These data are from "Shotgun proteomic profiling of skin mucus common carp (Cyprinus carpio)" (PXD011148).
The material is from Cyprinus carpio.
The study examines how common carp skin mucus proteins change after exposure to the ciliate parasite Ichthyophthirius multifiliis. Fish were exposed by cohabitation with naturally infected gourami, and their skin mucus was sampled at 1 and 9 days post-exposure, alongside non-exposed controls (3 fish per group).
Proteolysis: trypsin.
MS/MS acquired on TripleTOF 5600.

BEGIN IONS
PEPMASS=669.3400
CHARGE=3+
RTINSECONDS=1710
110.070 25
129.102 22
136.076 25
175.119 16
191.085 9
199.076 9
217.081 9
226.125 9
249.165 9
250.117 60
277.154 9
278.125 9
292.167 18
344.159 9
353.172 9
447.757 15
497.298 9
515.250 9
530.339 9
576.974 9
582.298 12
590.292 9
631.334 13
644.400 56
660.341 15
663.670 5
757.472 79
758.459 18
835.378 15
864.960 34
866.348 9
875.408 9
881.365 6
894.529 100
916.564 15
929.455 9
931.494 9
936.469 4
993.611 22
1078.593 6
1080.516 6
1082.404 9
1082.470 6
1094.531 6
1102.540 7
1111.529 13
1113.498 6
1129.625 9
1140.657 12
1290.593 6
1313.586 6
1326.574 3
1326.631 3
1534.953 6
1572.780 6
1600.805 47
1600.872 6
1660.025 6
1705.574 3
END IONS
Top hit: NYKSEEDFVHINNKLR
Confidence: 99%
Alternative assignments: none
Modifications: none | Molecular formula: C88H136N26O28 | Error: -1.8 ppm | Explained intensity: 53% | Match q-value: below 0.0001 | Stretches of unproven order: N1-Y2, S4-D7, I11-N12, N13-L15
Explained peaks:
175.119  y1
530.339  y4
757.472  y6
894.529  y7
993.611  y8
497.298  y8(2+)
1140.657  y9
1600.805  y13
864.960  y14(2+)
576.974  y14(3+)
866.348  b7
250.117  a2
663.670  p-NH3(3+)
217.081  SE internal
292.167  YK internal
110.070  imm(H)
136.076  imm(Y)